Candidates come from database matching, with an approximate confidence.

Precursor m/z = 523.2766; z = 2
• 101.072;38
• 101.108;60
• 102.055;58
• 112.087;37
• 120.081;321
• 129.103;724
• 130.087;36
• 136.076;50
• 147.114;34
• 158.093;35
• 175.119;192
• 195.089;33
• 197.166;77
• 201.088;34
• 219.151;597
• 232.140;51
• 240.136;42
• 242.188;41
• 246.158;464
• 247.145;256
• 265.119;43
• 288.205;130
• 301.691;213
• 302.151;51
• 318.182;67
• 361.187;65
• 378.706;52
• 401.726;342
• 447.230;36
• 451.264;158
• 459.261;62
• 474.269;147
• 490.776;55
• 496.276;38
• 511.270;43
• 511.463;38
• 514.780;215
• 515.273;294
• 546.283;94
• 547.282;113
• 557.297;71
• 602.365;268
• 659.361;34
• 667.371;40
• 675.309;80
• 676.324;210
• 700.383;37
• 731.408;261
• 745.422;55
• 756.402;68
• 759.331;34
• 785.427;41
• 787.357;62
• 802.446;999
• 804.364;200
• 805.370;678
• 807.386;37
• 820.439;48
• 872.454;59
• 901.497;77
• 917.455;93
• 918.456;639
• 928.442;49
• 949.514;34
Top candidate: KLEEWQGR 0.90
Precursor mass error: +3.3 ppm
Share of listed intensity explained: 10%
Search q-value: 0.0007
From protein: 5'-nucleotidase SurE (surE, A0A8S0WNE9)
Stretches of unproven order: W5-Q6
What each peak is:
101.072 → imm. Q
101.108 → a1
102.055 → imm. E
112.087 → imm. R-NH3
158.093 → y1-NH3
175.119 → y1
232.140 → y2
242.188 → b2
546.283 → y4
675.309 → y5
804.364 → y6
917.455 → y7

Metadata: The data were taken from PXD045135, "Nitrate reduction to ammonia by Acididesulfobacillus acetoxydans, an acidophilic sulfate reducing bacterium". The sample comes from Acididesulfobacillus acetoxydans. Cleavage enzyme: trypsin. Fragmentation: HCD; instrument: Orbitrap Exploris 480.